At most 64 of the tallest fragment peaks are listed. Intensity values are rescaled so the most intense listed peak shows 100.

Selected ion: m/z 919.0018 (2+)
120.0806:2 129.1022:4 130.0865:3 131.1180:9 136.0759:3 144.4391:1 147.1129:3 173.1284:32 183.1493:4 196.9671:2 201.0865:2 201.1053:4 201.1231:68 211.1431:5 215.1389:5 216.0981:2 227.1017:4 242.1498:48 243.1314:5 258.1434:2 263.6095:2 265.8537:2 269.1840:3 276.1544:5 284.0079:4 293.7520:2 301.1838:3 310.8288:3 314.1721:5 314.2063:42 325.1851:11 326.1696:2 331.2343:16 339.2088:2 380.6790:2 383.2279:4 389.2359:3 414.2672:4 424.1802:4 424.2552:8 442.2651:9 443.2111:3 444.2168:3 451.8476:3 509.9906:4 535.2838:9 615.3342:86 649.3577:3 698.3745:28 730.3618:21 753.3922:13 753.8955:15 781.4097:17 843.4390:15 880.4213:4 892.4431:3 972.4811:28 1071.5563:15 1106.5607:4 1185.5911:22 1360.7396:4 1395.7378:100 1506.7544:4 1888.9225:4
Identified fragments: 147.1129 y1 +K, 276.1544 y2 +Q(deam), 389.2359 y3 +I, 615.3342 y5 +PE, 730.3618 y6 +D, 843.4390 y7 +I, 972.4811 y8 +E, 1071.5563 y9 +V, 1185.5911 y10 +N, 1395.7378 y12 +PL, 698.3745 y12++, 201.1231 b2 +SL, 314.2063 b3 +L, 442.2651 b4 +Q, 129.1022 y1-H2O, 130.0865 y1-NH3, 258.1434 y2-H2O, 1506.7544 y13-NH3, 753.3922 y13-H2O++, 753.8955 y13-NH3++, 424.2552 b4-H2O, 173.1284 a2, 414.2672 a4, 183.1493 int(PL-CO), 211.1431 int(PL), 215.1389 int(EI-CO), 227.1017 int(PE), 242.1498 int(LQ), 243.1314 int(EI), 325.1851 int(PLN), 326.1696 int(IDP)
Sequence: SLLQPLNVEIDPEIQ(deam)K
Assignment confidence: confident
Formula: C82H137N19O28 | Theoretical neutral mass: 1835.9880 Da | Mass error: +0.5 ppm | Matched intensity: 82% | Organism: Homo sapiens | Measured neutral mass: 1835.989 Da | Residues whose order the peaks leave open: S1-L2, P5-L6, P12-E13

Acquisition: The sample comes from Homo sapiens. MS/MS fragmentation: HCD.